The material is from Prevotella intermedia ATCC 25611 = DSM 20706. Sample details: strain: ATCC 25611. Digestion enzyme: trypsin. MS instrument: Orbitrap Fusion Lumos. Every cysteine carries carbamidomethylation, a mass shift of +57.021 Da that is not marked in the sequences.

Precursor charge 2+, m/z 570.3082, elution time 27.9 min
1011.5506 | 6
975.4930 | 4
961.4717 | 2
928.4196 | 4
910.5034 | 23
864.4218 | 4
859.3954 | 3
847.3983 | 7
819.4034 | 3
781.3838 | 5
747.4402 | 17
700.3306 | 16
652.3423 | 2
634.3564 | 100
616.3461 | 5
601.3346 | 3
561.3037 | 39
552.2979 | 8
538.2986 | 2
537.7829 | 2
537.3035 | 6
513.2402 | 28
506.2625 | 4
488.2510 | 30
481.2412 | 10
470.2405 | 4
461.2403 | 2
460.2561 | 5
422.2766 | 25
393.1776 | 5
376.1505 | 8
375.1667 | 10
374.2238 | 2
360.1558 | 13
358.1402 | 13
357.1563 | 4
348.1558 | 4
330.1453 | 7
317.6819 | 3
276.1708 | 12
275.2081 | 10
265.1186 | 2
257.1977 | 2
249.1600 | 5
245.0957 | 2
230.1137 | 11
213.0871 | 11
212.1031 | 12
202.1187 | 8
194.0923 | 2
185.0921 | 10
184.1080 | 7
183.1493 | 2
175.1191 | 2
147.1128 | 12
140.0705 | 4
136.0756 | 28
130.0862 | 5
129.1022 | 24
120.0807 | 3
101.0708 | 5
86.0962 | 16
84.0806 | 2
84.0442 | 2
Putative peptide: QTYLPDFKK
Assignment confidence: very high, 99%
Explained intensity: 77% | Bonds covered: 8 of 8 | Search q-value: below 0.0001
Fragment ions:
1011.5506 | 6 y8+
975.4930 | 4 b8-H2O+
961.4717 | 2 unassigned
928.4196 | 4 unassigned
910.5034 | 23 y7+
864.4218 | 4 unassigned
859.3954 | 3 unassigned
847.3983 | 7 b7-H2O+
819.4034 | 3 unassigned
781.3838 | 5 unassigned
747.4402 | 17 y6+
700.3306 | 16 b6-H2O+
652.3423 | 2 unassigned
634.3564 | 100 y5+
616.3461 | 5 y5-H2O+
601.3346 | 3 unassigned
561.3037 | 39 precursor-H2O++
552.2979 | 8 unassigned
538.2986 | 2 unassigned
537.7829 | 2 unassigned
537.3035 | 6 y4+
513.2402 | 28 unassigned
506.2625 | 4 b4+
488.2510 | 30 b4-H2O+
481.2412 | 10 unassigned
470.2405 | 4 unassigned
461.2403 | 2 unassigned
460.2561 | 5 unassigned
422.2766 | 25 y3+
393.1776 | 5 b3+
376.1505 | 8 b3-NH3+
375.1667 | 10 b3-H2O+
374.2238 | 2 y6++
360.1558 | 13 internal PDF
358.1402 | 13 unassigned
357.1563 | 4 unassigned
348.1558 | 4 unassigned
330.1453 | 7 unassigned
317.6819 | 3 y5++
276.1708 | 12 internal FK
275.2081 | 10 y2+
265.1186 | 2 internal TY
257.1977 | 2 y2-H2O+
249.1600 | 5 unassigned
245.0957 | 2 unassigned
230.1137 | 11 b2+
213.0871 | 11 b2-NH3+
212.1031 | 12 b2-H2O+
202.1187 | 8 a2+
194.0923 | 2 unassigned
185.0921 | 10 unassigned
184.1080 | 7 unassigned
183.1493 | 2 unassigned
175.1191 | 2 unassigned
147.1128 | 12 y1+
140.0705 | 4 unassigned
136.0756 | 28 Y immonium
130.0862 | 5 y1-NH3+
129.1022 | 24 y1-H2O+
120.0807 | 3 F immonium
101.0708 | 5 a1+
86.0962 | 16 L/I immonium
84.0806 | 2 K-NH3 immonium
84.0442 | 2 Q-NH3 immonium
Likely co-fragmented peptide: IPM(+15.99)ENYLSR/2 at m/z 569.78, with y1+ 175.1191; y4+ 538.2986; y5+ 652.3423; y6+ 781.3838; y7+ 928.4196